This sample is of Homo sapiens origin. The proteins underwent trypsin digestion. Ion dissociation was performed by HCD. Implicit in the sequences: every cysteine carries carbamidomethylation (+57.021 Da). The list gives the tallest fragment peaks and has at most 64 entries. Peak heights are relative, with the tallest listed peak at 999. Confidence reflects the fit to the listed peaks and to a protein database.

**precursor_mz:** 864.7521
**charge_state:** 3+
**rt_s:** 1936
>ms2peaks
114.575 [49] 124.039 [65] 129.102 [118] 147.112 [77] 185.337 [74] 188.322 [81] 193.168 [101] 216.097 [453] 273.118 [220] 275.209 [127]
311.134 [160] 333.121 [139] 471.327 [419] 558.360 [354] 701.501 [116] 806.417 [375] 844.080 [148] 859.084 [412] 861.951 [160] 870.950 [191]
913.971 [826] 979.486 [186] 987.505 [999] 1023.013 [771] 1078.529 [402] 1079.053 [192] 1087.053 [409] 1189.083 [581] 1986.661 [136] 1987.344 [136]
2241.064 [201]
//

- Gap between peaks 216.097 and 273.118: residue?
  The two peaks differ by 57.021; this matches glycine (G), residue mass 57.021.

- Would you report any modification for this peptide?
  Yes, the peptide carries oxidation on M4.

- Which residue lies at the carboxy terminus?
  It is lysine (K).

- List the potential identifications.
  * TNGM[+15.9949]QAFSQGLNEQQQQQSPVKK	secure, 99%

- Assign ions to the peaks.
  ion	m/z
y1-H2O	129.10
y1	147.11
b2	216.10
b3	273.12
y2	275.21
internal GM[+15.9949]Q	333.12
y4	471.33
y5	558.36
y14^2+	806.42
prec-NH3^3+	859.08
y15-NH3^2+	861.95
y16^2+	913.97
y17^2+	987.51
y18^2+	1023.01
y19-NH3^2+	1078.53
y19^2+	1087.05
y21^2+	1189.08

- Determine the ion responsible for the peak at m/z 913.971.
  Peak m/z 913.971 -> y16^2+: the last 16 residues (SQGLNEQQQQQSPVKK), charge 2+.

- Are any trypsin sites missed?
  Uncut after K22; total 1.